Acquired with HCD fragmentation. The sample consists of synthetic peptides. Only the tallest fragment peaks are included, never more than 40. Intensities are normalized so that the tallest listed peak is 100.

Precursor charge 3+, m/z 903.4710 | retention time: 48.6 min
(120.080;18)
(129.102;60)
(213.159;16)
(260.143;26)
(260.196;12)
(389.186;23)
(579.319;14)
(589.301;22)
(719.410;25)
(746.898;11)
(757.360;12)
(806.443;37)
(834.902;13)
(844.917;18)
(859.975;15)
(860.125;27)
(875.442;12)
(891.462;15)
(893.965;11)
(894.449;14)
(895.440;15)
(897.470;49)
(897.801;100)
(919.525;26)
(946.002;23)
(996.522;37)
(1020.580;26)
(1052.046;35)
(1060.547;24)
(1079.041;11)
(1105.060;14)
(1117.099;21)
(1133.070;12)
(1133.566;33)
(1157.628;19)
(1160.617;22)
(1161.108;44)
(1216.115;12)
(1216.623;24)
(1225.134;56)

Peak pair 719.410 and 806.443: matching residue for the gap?
The two peaks differ by 87.033; this matches serine (S), residue mass 87.032.

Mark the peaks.
120.08 immonium F, 129.10 y1-H2O, 260.14 b2, 260.20 y2, 389.19 b3, 579.32 y10 2+, 589.30 b5, 719.41 y6, 746.90 y13 2+, 806.44 y7, 844.92 b15 2+, 859.98 y15 2+, 875.44 b8, 895.44 b16 2+, 897.47 parent-H2O 3+, 897.80 parent-NH3 3+, 919.53 y8, 946.00 y17 2+, 996.52 y18 2+, 1020.58 y9, 1052.05 y19-NH3 2+, 1060.55 y19 2+, 1079.04 b20-NH3 2+, 1117.10 y20 2+, 1157.63 y10, 1160.62 y21 2+, 1216.12 b22-H2O 2+, 1216.62 b11, 1225.13 y22 2+

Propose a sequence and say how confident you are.
MKESLQTGDLLSTFHTISPSFQLK, 99%